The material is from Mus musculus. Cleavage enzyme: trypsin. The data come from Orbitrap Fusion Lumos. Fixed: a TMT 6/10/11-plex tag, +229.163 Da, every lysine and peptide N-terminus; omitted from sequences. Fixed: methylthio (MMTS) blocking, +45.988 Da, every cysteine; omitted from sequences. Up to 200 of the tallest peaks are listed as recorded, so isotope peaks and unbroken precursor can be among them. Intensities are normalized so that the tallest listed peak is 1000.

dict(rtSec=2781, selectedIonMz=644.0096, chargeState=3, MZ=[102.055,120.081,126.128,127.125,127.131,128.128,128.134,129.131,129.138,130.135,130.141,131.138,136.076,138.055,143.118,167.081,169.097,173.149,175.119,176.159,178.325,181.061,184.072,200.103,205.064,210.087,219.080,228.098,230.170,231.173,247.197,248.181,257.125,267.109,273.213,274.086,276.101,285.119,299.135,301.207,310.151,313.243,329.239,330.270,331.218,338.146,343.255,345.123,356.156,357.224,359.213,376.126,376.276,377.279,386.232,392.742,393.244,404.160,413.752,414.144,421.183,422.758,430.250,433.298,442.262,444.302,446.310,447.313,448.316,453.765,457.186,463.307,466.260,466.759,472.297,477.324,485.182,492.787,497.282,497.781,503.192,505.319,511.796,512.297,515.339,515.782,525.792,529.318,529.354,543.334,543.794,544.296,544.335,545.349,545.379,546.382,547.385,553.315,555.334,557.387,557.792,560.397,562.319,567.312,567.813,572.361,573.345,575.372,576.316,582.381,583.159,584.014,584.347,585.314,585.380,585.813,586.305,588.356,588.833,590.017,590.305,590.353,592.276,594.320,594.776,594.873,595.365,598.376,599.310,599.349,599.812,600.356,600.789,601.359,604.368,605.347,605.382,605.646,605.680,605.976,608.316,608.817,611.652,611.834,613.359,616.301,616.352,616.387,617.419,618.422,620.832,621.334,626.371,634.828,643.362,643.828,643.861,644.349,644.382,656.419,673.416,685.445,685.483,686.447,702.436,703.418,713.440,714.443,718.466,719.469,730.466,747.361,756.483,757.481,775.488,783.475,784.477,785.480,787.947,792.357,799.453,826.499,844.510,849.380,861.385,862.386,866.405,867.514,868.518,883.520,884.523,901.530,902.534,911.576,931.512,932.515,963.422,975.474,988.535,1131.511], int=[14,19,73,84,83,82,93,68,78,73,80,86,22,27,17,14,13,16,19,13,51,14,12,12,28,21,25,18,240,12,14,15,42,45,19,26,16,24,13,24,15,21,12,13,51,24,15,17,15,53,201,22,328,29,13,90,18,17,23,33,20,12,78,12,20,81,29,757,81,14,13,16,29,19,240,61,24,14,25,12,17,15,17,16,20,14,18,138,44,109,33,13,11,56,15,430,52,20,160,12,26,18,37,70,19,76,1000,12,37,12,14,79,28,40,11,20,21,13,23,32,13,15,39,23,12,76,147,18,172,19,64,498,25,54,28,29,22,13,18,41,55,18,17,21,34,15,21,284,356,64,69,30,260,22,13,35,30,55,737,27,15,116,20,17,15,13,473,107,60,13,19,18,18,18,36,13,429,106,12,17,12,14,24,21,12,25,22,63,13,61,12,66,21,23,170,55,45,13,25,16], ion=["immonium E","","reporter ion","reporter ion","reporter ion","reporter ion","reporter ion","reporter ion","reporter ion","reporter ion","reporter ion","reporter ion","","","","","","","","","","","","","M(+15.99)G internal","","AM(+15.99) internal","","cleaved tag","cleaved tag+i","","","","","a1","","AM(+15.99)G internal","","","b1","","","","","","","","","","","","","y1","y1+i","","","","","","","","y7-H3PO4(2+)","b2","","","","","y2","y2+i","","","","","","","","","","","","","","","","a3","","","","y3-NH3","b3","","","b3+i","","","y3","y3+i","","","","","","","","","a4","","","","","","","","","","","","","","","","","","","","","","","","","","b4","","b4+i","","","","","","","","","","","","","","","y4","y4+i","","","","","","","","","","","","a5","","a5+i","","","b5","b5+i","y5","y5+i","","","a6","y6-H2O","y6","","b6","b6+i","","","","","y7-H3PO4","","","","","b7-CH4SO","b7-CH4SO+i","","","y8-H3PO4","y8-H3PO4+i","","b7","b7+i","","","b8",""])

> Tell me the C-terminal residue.
K, that is, lysine.

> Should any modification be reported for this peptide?
Yep: oxidation on M7 and phosphorylation on S9.

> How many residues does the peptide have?
15 residues long.

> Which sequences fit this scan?
AEIGIAM(+15.99)GS(+79.97)GTAVAK [99%]

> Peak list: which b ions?
b1, b2, b3, b4, b5, b6, b7 and b8.